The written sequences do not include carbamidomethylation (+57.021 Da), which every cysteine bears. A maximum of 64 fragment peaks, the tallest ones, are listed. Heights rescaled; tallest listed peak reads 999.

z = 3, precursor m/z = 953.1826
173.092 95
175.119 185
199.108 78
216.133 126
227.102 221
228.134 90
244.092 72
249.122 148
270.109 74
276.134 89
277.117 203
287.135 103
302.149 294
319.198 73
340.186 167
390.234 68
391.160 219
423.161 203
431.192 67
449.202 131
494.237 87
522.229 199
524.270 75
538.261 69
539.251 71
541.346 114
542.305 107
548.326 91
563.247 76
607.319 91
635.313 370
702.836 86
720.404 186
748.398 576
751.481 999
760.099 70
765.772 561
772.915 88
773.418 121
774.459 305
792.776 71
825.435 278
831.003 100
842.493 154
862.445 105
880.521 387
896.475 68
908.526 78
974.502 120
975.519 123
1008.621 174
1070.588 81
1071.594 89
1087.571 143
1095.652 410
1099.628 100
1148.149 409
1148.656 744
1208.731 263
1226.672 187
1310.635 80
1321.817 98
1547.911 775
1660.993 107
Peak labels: b2 173.092 | y1 175.119 | int. PE-CO 199.108 | int. SK 216.133 | int. PE 227.102 | int. EN 244.092 | int. TF 249.122 | int. PGD 270.109 | int. FE 277.117 | b3-H2O 302.149 | int. LPE 340.186 | int. FEN 391.160 | int. PGDH[Oxidation] 423.161 | b4-H2O 431.192 | b4 449.202 | int. PGDH[Oxidation]V 522.229 | y5 541.346 | y10(2+) 548.326 | b5 563.247 | int. PGDH[Oxidation]VL 635.313 | y7 751.481 | y14(2+) 774.459 | y15(2+) 831.003 | y8 880.521 | y9 1008.621 | y10 1095.652 | y20(2+) 1099.628 | y21(2+) 1148.149 | y21(2+) 13C 1148.656 | y11 1208.731 | b12 1310.635 | y12 1321.817 | y14 1547.911 | y15 1660.993
Match: ATFENPGDH[Oxidation]VLLPEIISKEPLGPLVR [likely]
Observed mass: 2856.526 Da

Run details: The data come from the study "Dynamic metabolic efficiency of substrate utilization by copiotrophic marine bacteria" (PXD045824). Organisms in this study: Alteromonas macleodii and Ruegeria pomeroyi DSS-3. Recorded for this sample: strain: DSS-3; material: cells; medium: acetate. Protease used: trypsin. Run on Orbitrap Fusion.